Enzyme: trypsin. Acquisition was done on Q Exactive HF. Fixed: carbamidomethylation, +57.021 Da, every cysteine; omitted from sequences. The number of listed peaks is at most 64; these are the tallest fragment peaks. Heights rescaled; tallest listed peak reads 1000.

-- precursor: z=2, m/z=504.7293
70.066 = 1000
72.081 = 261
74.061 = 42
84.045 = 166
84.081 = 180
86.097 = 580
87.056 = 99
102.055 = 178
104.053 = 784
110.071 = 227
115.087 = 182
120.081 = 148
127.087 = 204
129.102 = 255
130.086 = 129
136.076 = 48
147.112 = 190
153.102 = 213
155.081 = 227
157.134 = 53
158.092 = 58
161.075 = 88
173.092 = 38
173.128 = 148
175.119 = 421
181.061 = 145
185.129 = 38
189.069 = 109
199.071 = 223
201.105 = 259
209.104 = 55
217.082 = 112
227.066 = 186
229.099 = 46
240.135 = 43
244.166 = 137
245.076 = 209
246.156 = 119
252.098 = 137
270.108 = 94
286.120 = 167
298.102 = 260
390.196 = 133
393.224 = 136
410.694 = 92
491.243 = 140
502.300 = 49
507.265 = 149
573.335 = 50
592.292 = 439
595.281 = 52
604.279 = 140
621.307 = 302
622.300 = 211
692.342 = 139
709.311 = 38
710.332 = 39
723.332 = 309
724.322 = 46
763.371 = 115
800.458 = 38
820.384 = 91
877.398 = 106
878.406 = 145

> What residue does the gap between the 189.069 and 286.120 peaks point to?
Gap of 97.051 observed, consistent with residue mass 97.053 for proline (P).

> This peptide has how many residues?
9 residues long.

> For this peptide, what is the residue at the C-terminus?
It is lysine (K).

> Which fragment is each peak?
immonium P = 70.066 | immonium T = 74.061 | immonium E-H2O = 84.045 | immonium K-NH3 = 84.081 | immonium N = 87.056 | immonium E = 102.055 | immonium M = 104.053 | y1-H2O = 129.102 | y1-NH3 = 130.086 | y1 = 147.112 | a2 = 161.075 | b2 = 189.069 | b3 = 286.120 | y3 = 390.196 | y7^2 = 410.694 | y4 = 491.243 | y5 = 592.292 | y6 = 723.332 | y7 = 820.384 | y8 = 877.398

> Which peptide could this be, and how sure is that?
MGPMTTNEK
Estimated confidence: very high, 99%
Could also be: none in contention
Probable second peptide in the scan: EDAANNFAR (2+, m/z 504.23): y1 = 175.119 | b2 = 245.076 | y2 = 246.156 | y3 = 393.224 | y4 = 507.265 | y5 = 621.307 | y6 = 692.342 | y8 = 878.406